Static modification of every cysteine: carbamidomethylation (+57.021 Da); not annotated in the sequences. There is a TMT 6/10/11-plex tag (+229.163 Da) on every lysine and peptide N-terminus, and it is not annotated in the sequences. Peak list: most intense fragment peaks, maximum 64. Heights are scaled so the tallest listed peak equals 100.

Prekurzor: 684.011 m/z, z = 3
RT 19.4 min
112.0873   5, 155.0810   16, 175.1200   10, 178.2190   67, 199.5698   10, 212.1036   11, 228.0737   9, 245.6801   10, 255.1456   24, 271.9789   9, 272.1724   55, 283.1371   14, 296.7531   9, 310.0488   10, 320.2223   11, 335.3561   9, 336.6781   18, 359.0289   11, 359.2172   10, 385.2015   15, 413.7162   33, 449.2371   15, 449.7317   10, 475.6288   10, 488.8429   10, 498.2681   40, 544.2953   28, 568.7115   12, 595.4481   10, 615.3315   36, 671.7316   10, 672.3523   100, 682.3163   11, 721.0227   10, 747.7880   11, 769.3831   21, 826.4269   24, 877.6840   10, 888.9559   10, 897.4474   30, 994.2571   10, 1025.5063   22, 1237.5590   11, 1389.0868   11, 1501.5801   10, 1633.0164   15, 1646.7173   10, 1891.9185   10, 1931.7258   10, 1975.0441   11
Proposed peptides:
- GDAAAGPGAGAGAGAAAEPEPR: highly likely, 90%
Calculated mass: 2049.0078 Da
Matched intensity: 45%
Bonds covered: 8 of 21
Organism: Mus musculus
Observed mass: 2049.011 Da
Identified fragments: R-NH3 immonium (112.0873) | GP internal (155.0810) | y1 (175.1200) | GPG internal (212.1036) | y2-NH3 (255.1456) | y2 (272.1724) | y7^2 (385.2015) | y4 (498.2681) | b4 (544.2953) | b5 (615.3315) | b6 (672.3523) | y7 (769.3831) | b8 (826.4269) | prec^2 (1025.5063)

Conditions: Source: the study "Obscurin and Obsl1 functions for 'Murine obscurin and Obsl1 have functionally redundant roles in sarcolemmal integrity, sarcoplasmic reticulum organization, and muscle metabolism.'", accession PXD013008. The sample was taken from Mus musculus. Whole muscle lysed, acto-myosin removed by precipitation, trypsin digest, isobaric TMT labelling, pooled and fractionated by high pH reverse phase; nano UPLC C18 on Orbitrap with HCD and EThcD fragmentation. The sample: run type: fraction series; material: tibialis anterior muscle. The peptides come from proteins digested with trypsin. Instrument: LTQ Orbitrap Elite (fragmentation by HCD).